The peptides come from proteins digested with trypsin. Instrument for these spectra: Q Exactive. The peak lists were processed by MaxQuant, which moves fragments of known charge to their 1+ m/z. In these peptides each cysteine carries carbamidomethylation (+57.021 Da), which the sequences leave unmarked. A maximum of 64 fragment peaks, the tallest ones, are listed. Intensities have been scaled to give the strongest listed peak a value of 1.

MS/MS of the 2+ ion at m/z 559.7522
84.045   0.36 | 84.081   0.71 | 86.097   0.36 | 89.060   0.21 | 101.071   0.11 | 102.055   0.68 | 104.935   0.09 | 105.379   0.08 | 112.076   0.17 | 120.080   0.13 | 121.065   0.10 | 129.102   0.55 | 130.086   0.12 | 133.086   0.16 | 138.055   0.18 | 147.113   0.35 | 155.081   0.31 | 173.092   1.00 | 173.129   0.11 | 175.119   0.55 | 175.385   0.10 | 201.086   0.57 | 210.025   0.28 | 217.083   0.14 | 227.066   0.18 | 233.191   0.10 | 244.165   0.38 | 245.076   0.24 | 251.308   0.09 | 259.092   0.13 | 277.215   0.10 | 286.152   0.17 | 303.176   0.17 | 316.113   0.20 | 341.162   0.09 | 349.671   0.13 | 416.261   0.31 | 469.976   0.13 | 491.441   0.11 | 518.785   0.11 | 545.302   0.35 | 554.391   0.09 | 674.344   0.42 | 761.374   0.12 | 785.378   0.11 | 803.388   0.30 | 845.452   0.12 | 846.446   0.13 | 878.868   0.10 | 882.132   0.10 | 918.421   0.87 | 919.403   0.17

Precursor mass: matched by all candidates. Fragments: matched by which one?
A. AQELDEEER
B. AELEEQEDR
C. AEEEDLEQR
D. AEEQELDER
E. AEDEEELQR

Result: E, AEDEEELQR. Ion matches (b and y): 2 for A, 3 for B, 5 for C, 3 for D and 9 for E.

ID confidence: very high
Identified fragments:
173.092 → a2
918.421 → y7
102.055 → imm. E
201.086 → b2
175.119 → y1
674.344 → y5
84.045 → imm. E-H2O
86.097 → imm. L/I
545.302 → y4
416.261 → y3
803.388 → y6
245.076 → ED internal
316.113 → b3
227.066 → ED-H2O internal
303.176 → y2
286.152 → y2-NH3
217.083 → ED-CO internal
259.092 → EE internal
785.378 → y6-H2O
101.071 → imm. Q